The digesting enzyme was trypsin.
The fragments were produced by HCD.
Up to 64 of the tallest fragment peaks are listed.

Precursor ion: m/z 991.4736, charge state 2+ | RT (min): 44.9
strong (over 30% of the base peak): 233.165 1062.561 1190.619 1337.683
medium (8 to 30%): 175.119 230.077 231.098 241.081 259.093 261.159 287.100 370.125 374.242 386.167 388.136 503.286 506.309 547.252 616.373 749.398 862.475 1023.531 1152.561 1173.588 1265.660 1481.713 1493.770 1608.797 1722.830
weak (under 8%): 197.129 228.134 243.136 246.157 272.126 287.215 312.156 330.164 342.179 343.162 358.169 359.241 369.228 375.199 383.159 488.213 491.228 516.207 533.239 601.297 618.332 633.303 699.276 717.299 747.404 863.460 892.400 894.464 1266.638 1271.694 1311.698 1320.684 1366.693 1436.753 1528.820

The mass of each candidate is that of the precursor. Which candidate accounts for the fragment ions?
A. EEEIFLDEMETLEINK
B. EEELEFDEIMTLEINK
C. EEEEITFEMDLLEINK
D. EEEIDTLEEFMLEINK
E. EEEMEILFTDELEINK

Answer: D (EEEIDTLEEFMLEINK).

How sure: secure
What each peak is: a2 at 231.098, b2-H2O at 241.081, b2 at 259.093, y2 at 261.159, b3-H2O at 370.125, y3 at 374.242, b3 at 388.136, y4 at 503.286, y5 at 616.373, b6-H2O at 699.276, b6 at 717.299, y6 at 747.404, y7 at 894.464, y8 at 1023.531, y9 at 1152.561, y10 at 1265.660, y11 at 1366.693, y12 at 1481.713
Another precursor seems to contribute: FINDGVFQAELNEFLAR (2+, m/z 992.01): y1 at 175.119, y2 at 246.157, y3 at 359.241, y4 at 506.309, b5 at 547.252, y6 at 749.398, y7 at 862.475, y9 at 1062.561, y10 at 1190.619, y11 at 1337.683, y12 at 1436.753